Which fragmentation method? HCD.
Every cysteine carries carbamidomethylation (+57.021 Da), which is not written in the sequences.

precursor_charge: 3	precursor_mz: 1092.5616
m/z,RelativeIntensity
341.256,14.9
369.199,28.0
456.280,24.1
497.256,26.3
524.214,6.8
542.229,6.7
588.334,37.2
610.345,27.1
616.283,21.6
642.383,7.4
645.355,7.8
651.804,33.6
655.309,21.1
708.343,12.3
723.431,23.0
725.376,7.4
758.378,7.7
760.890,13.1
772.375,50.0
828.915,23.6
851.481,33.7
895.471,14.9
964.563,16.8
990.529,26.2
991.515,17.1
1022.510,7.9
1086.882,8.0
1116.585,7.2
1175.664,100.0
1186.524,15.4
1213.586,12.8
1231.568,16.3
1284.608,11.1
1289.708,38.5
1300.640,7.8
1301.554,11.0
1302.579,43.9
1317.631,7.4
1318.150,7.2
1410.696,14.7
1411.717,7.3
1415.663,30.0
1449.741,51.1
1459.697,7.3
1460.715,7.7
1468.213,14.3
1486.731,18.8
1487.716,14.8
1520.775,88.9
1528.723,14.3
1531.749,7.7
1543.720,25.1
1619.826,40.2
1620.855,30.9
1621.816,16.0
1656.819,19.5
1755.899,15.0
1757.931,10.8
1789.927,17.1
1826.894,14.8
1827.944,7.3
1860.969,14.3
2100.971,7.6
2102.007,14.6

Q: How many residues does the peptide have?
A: 31 residues long.

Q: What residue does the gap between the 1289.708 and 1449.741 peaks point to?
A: Here the gap is 160.033, a match for cysteine (C) with carbamidomethylation with its residue mass of 160.031.

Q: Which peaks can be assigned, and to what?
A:
y3 369.20
y4 497.26
y5 610.35
y6 723.43
y7 851.48
y8 964.56
y10 1175.66
y10²⁺ 588.33
y11 1289.71
y11²⁺ 645.36
y12 1449.74
y12²⁺ 725.38
y13 1520.78
y13²⁺ 760.89
y14 1619.83
y16 1789.93
y16²⁺ 895.47
y17 1860.97
y25²⁺ 1317.63
y27²⁺ 1410.70
y28²⁺ 1468.21
b3 341.26
b4 456.28
b6 642.38
b12 1231.57
b12²⁺ 616.28
b13 1302.58
b13²⁺ 651.80
b14 1415.66
b14²⁺ 708.34
b15 1486.73
b16 1543.72
b16²⁺ 772.38
b17 1656.82
b17²⁺ 828.92
b18 1755.90
b21 2100.97
y28-NH3²⁺ 1459.70
b13-H2O 1284.61
p-NH3³⁺ 1086.88

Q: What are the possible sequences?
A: KLVN(deam)SVAGCADDALAGLVACNPNLQLLQGHR, probability 0.99

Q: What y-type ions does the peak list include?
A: y3, y4, y5, y6, y7, y8, y10, y11, y12, y13, y14, y16, y17, y25, y27 and y28.

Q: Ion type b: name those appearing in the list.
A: b3, b4, b6, b12, b13, b14, b15, b16, b17, b18 and b21.

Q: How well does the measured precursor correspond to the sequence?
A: With a calculated m/z of 1092.5590, the error comes to +2.4 ppm.

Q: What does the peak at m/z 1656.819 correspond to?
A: m/z 1656.819 is assigned as b17, that is, the first 17 residues (KLVNSVAGCADDALAGL), charge 1+.